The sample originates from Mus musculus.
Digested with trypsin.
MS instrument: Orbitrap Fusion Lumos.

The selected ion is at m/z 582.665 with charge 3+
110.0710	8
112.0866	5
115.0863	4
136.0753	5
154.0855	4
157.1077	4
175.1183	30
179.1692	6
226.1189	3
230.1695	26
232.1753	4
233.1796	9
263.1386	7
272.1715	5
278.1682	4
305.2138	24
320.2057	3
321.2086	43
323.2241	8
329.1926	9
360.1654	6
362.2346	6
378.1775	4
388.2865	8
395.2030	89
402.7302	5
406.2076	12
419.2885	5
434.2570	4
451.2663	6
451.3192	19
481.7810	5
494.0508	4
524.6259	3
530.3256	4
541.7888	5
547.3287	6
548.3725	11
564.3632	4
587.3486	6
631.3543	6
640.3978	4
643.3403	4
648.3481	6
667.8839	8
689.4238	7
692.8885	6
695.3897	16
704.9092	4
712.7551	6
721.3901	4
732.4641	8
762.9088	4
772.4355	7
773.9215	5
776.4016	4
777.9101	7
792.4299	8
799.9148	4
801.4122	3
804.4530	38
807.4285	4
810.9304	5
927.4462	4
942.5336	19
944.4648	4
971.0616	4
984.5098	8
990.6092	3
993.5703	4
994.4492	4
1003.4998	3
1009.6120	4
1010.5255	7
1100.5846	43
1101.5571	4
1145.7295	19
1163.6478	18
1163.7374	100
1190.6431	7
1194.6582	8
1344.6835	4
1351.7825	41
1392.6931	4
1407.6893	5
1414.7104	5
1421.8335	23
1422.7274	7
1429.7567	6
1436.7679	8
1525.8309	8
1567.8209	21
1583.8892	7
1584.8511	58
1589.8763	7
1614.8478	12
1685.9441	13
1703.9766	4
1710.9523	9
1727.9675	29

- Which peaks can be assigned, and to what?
  112.09 imm R-NH3
136.08 imm Y
157.11 y1-H2O
175.12 y1
305.21 intact tag
378.18 y3-NH3
395.20 y3
402.73 b4++
643.34 y8++
667.88 b6-NH3++
689.42 b3
704.91 b7++
804.45 b4
942.53 y5
1351.78 b6

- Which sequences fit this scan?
  1) [+304.2071]-RVEDK[+304.2071]DGYR [95%]

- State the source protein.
  Complement C4-A (C4a, A0AAQ4VMX2), residues 1595 to 1603 (other genes whose proteins hold it: 4).

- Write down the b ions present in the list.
  b3, b4, b6 and b7.